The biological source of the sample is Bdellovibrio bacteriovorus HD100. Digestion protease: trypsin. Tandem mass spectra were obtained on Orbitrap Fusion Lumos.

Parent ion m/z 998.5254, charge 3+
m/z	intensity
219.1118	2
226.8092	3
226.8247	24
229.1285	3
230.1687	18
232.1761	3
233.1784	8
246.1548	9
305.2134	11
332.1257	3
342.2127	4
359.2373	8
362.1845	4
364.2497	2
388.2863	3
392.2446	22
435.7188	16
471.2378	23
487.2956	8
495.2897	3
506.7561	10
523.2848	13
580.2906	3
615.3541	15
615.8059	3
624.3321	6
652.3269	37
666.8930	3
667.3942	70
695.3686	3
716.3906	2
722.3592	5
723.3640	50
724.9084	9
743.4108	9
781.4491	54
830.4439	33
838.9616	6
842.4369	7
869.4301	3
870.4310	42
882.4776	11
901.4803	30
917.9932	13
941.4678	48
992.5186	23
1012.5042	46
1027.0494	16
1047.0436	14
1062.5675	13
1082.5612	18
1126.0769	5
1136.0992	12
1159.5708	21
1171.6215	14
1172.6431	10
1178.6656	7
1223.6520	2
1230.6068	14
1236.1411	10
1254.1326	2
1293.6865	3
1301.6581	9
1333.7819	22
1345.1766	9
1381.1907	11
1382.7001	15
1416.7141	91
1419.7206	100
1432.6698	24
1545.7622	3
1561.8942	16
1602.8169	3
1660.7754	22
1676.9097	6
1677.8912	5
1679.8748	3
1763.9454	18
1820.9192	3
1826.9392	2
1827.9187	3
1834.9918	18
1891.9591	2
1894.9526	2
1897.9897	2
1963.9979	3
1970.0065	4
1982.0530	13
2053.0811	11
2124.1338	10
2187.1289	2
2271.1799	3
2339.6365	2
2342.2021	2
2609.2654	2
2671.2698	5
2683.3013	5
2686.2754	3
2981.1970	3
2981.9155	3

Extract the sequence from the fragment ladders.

The neutral mass is 2992.554 Da for the 3+ precursor at m/z 998.5254.

We read the y series from the C-terminus, starting from water plus a proton (19.018):
y2 246.1548: +227.1370 = maybe A + R, or L/I + N, or Q + V; order not shown
y3 359.2373: +113.0825 = L/I
y4 487.2956: +128.0583 = Q
y5 615.3541: +128.0585 = Q
y6 743.4108: +128.0567 = Q
y7 830.4439: +87.0331 = S
y8 901.4803: +71.0364 = A
y9 1333.7819: +432.3016 = K(+304.21)
y11 1561.8942: +228.1123 = maybe D + L/I, or E + V, or M + P; order not shown
y12 1676.9097: +115.0155 = D
y13 1763.9454: +87.0357 = S
y14 1834.9918: +71.0464 = A
y15 1982.0530: +147.0612 = F
y16 2053.0811: +71.0281 = A
y17 2124.1338: +71.0527 = A
From the final y ion to the full peptide (MH+): 869.43 = a gap (residues unknown)

b ions: N-terminus first, starting mass one proton (1.007):
b1 392.2446: +391.2373 = S with the terminal +304.21
b2 523.2848: +131.0402 = M
b3 652.3269: +129.0421 = E
b4 723.3640: +71.0371 = A
b5 870.4310: +147.0670 = F
b6 941.4678: +71.0368 = A
b7 1012.5042: +71.0364 = A
b8 1159.5708: +147.0666 = F
b9 1230.6068: +71.0360 = A
b11 1432.6698: +202.0630 = maybe A + M, or D + S; order not shown
b12 1545.7622: +113.0924 = L/I
b13 1660.7754: +115.0132 = D

Partial sequence: [TMTpro]-SMEAFAAFASDLDK[TMTpro]ASQQQL[227.1370]. Mass does not tell L from I, so L stands for either.

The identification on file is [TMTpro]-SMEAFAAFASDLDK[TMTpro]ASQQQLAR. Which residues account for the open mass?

227.1370: AR, 227.138 by calculation
Calculated mass 2992.557 Da; observed 2992.554 Da.

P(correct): 99%
Annotated peaks: 246.1548 [y2] | 359.2373 [y3] | 487.2956 [y4] | 615.3541 [y5] | 743.4108 [y6] | 830.4439 [y7] | 901.4803 [y8] | 1333.7819 [y9] | 667.3942 [y9^2] | 724.9084 [y10^2] | 1561.8942 [y11] | 781.4491 [y11^2] | 1676.9097 [y12] | 838.9616 [y12^2] | 1763.9454 [y13] | 882.4776 [y13^2] | 1834.9918 [y14] | 917.9932 [y14^2] | 1982.0530 [y15] | 2053.0811 [y16] | 1027.0494 [y16^2] | 2124.1338 [y17] | 1062.5675 [y17^2] | 2271.1799 [y18] | 1136.0992 [y18^2] | 1171.6215 [y19^2] | 1236.1411 [y20^2] | 1301.6581 [y21^2] | 392.2446 [b1] | 523.2848 [b2] | 652.3269 [b3] | 723.3640 [b4] | 870.4310 [b5] | 941.4678 [b6] | 1012.5042 [b7] | 1159.5708 [b8] | 1230.6068 [b9] | 1432.6698 [b11] | 1545.7622 [b12] | 1660.7754 [b13] | 1047.0436 [b14^2] | 1082.5612 [b15^2] | 1126.0769 [b16^2] | 1254.1326 [b18^2] | 229.1285 [y2-NH3] | 342.2127 [y3-NH3] | 716.3906 [y10-NH3^2] | 364.2497 [a1] | 495.2897 [a2] | 624.3321 [a3] | 695.3686 [a4] | 842.4369 [a5] | 992.5186 [precursor-H2O^3] | 219.1118 [internal AF] | 332.1257 [internal MEA] | 305.2134 [cleaved tag]